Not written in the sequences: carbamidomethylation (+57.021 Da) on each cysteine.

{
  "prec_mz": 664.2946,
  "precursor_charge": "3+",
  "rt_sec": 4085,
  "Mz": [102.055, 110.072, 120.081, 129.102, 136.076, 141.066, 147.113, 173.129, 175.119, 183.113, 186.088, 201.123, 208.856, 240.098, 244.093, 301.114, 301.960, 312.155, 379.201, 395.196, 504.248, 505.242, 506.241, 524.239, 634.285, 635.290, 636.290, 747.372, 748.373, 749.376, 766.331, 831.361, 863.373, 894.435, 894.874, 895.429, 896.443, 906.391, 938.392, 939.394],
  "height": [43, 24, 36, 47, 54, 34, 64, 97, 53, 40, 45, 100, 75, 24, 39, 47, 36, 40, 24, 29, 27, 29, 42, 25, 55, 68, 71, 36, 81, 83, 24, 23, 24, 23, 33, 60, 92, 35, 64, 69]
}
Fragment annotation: [(147.113, "y1 +K"), (395.196, "y3 +TM(ox)"), (524.239, "y4 +E"), (312.155, "y5 2+ +V"), (831.361, "y13 2+"), (939.394, "y15 2+ +SE"), (201.123, "b2 +LS"), (129.102, "y1-H2O"), (183.113, "b2-H2O"), (173.129, "a2"), (102.055, "E immonium"), (136.076, "Y immonium")]
Peptide matches:
#1 LSEQAERYDEM(ox)VETM(ox)K, 90%
Mods: oxidation on M11 and oxidation on M15; Theoretical neutral mass: 1989.8660 Da; Mass error: -2.0 ppm; Backbone bonds with an ion: 7 of 15; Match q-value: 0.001; Measured neutral mass: 1989.862 Da

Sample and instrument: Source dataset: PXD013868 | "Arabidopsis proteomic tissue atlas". The sample originates from Arabidopsis thaliana. Sample details: strain: Columbia-0; genotype: wild type. The digest was prepared with trypsin. The instrument in this experiment was Q Exactive HF; ions were fragmented by HCD.